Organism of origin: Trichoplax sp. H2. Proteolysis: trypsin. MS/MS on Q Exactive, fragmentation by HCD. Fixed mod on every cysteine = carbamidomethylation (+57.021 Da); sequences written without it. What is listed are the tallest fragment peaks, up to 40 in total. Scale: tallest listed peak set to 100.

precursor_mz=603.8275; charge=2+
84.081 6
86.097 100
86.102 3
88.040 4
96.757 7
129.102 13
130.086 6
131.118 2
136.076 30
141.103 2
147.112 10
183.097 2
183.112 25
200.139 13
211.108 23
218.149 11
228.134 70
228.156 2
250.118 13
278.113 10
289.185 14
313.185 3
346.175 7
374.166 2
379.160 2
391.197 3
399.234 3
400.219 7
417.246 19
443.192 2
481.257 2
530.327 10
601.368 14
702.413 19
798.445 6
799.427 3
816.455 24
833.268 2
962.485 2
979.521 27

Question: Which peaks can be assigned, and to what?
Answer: 147.11 y1+ | 218.15 y2+ | 289.19 y3+ | 417.25 y4+ | 530.33 y5+ | 601.37 y6+ | 702.41 y7+ | 816.46 y8+ | 979.52 y9+ | 228.13 b2+ | 391.20 b3+ | 129.10 y1-H2O+ | 130.09 y1-NH3+ | 399.23 y4-H2O+ | 400.22 y4-NH3+ | 798.45 y8-H2O+ | 799.43 y8-NH3+ | 962.49 y9-NH3+ | 481.26 y9-H2O++ | 211.11 b2-NH3+ | 374.17 b3-NH3+ | 200.14 a2+ | 250.12 int(NY-CO) | 278.11 int(NY) | 313.19 int(AIQ) | 379.16 int(YNT) | 84.08 imm. K-NH3 | 86.10 imm. L/I | 136.08 imm. Y

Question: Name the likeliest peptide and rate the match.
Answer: LNYNTAIQAAK - near certain

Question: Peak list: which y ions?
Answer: y1, y2, y3, y4, y5, y6, y7, y8 and y9.

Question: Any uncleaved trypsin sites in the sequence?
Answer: The peptide contains none.